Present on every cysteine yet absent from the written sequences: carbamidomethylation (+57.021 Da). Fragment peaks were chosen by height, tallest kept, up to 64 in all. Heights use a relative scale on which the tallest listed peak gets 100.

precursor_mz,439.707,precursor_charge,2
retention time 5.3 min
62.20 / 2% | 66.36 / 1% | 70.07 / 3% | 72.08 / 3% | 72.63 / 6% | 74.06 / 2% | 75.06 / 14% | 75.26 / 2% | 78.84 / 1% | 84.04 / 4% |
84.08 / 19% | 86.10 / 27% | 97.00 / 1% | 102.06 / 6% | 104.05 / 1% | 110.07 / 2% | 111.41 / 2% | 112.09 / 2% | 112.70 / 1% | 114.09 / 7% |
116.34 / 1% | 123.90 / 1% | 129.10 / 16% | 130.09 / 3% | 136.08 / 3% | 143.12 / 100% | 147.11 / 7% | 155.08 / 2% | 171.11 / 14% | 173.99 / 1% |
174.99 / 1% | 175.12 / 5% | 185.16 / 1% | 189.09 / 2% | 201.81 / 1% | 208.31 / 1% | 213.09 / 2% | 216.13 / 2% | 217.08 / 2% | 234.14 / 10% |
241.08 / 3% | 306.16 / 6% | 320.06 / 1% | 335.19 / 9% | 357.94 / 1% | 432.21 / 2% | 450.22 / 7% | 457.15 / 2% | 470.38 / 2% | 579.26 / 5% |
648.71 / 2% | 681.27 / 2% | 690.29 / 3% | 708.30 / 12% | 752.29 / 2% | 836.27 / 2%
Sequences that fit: {"GIEEDTSK": "high"}
Modified residues: none | Chemical formula: C35H59N9O17 | Theoretical neutral mass: 877.4029 Da | Share of listed intensity explained: 73% | Cleavages seen: 6 of 7 | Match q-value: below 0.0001 | Source protein: Glycerol-3-phosphate dehydrogenase [NAD(P)+] (gpsA, A0A0K2G7I1)
Assignments:
y1	147.11
y2	234.14
y3	335.19
y4	450.22
y5	579.26
y6	708.30
b2	171.11
y1-H2O	129.10
y1-NH3	130.09
y2-H2O	216.13
y4-H2O	432.21
y6-H2O	690.29
a2	143.12
int TS	189.09
int DT	217.08
Imm-T	74.06
Imm-E-H2O	84.04
Imm-K-NH3	84.08
Imm-L/I	86.10
Imm-E	102.06

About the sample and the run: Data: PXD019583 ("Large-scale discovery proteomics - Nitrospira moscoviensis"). Organism(s): Nitrospira moscoviensis. Sample details: run type: fraction series; strain: M-1; genome: NZ_CP011801.1; material: cells; medium: NOB mineral salts medium with nitrite; setting: membrane bioreactor, steady state; extract: soluble protein fraction, high pH reversed-phase fractionated; fraction: high pH fraction 8. The digestion used trypsin. Recorded on Q Exactive.